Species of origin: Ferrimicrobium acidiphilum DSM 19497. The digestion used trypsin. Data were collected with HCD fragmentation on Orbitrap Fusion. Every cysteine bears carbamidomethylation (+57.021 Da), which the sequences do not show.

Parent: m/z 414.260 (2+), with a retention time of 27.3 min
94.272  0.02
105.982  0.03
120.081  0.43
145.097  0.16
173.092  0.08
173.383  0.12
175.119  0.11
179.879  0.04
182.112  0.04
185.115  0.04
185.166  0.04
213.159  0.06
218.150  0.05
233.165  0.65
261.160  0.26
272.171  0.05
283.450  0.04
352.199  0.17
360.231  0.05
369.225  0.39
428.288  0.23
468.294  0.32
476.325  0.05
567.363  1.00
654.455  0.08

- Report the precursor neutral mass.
  The expression (m/z − 1.00728) × 2 evaluates to 826.505 Da.

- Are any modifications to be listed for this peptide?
  Nope.

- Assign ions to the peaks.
  175.12 = y1 +R; 272.17 = y2 +P; 369.23 = y3 +P; 468.29 = y4 +V; 567.36 = y5 +V; 261.16 = b2 +FI; 360.23 = b3 +V; 352.20 = y3-NH3; 233.17 = a2; 185.17 = int. IV-CO; 213.16 = int. IV; 120.08 = Imm-F

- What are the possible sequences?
  FIVVPPR
How sure: 99%

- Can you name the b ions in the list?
  b2 and b3.

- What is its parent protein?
  Succinate--CoA ligase [ADP-forming] subunit alpha (sucD, A0A0D8FSZ0), residues 70 to 76.

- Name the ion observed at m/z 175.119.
  The peak at m/z 175.119 is assigned to y1, which represents the last residue (R), charge 1+.

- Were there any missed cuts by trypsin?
  None were missed.